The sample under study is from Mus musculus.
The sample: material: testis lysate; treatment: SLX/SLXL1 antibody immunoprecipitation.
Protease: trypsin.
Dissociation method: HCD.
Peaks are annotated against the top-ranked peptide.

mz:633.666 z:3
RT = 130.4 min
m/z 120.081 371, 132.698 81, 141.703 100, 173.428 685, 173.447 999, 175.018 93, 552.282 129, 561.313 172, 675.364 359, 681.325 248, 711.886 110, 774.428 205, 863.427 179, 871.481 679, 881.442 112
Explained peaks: 120.08 -> Imm-F; 552.28 -> b5; 561.31 -> y4; 675.36 -> y5; 681.33 -> b6; 774.43 -> y6; 863.43 -> b8-H2O; 871.48 -> y7; 881.44 -> b8
Potential peptides:
#1 SVHDLELSFPVNC[+57.0215]ILR: probable
Elemental formula: C84H135N23O25S
Calculated monoisotopic mass: 1897.9720 Da
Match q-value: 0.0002
Protein: Centrosomal protein of 120 kDa (Cep120, Q7TSG1)
Measured neutral mass: 1897.976 Da